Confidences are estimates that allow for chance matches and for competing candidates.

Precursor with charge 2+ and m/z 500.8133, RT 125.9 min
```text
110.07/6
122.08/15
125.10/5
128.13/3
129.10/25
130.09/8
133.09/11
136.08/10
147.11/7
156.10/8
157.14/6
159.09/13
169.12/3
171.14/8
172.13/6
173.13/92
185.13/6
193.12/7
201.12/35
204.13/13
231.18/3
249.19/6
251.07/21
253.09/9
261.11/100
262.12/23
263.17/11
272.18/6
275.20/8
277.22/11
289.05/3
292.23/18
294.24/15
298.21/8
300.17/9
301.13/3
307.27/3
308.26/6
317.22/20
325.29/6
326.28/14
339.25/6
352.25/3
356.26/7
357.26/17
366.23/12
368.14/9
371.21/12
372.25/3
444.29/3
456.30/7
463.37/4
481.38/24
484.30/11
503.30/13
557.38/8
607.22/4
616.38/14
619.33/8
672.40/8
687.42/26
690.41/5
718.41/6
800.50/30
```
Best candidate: SLLALWLGK
How sure: 99%
Chemical formula: C49H81N11O11 | Monoisotopic mass: 999.6117 Da | Precursor mass error: +0.3 ppm | Explained intensity: 37% | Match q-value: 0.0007
Identified fragments:
```text
110.07/6 "unassigned"
122.08/15 "unassigned"
125.10/5 "unassigned"
128.13/3 "unassigned"
129.10/25 "y1-H2O+"
130.09/8 "unassigned"
133.09/11 "unassigned"
136.08/10 "unassigned"
147.11/7 "y1+"
156.10/8 "unassigned"
157.14/6 "unassigned"
159.09/13 "imm W"
169.12/3 "unassigned"
171.14/8 "unassigned"
172.13/6 "unassigned"
173.13/92 "a2+"
185.13/6 "unassigned"
193.12/7 "unassigned"
201.12/35 "b2+"
204.13/13 "y2+"
231.18/3 "unassigned"
249.19/6 "unassigned"
251.07/21 "unassigned"
253.09/9 "unassigned"
261.11/100 "unassigned"
262.12/23 "unassigned"
263.17/11 "unassigned"
272.18/6 "unassigned"
275.20/8 "unassigned"
277.22/11 "unassigned"
289.05/3 "unassigned"
292.23/18 "unassigned"
294.24/15 "unassigned"
298.21/8 "int(LLA)"
300.17/9 "unassigned"
301.13/3 "unassigned"
307.27/3 "unassigned"
308.26/6 "unassigned"
317.22/20 "y3+"
325.29/6 "unassigned"
326.28/14 "unassigned"
339.25/6 "unassigned"
352.25/3 "unassigned"
356.26/7 "unassigned"
357.26/17 "unassigned"
366.23/12 "unassigned"
368.14/9 "unassigned"
371.21/12 "unassigned"
372.25/3 "unassigned"
444.29/3 "unassigned"
456.30/7 "unassigned"
463.37/4 "unassigned"
481.38/24 "unassigned"
484.30/11 "int(LALW)"
503.30/13 "y4+"
557.38/8 "unassigned"
607.22/4 "unassigned"
616.38/14 "y5+"
619.33/8 "unassigned"
672.40/8 "unassigned"
687.42/26 "y6+"
690.41/5 "unassigned"
718.41/6 "unassigned"
800.50/30 "y7+"
```

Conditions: The sample material stems from Paramecium tetraurelia. Recorded for this sample: material: whole-cell extract; time: beginning of sexual cycle (meiosis); medium: WGP medium, then starved; extract: anti-FLAG immunoprecipitate. Digestion was done with trypsin. Instrument = Q Exactive.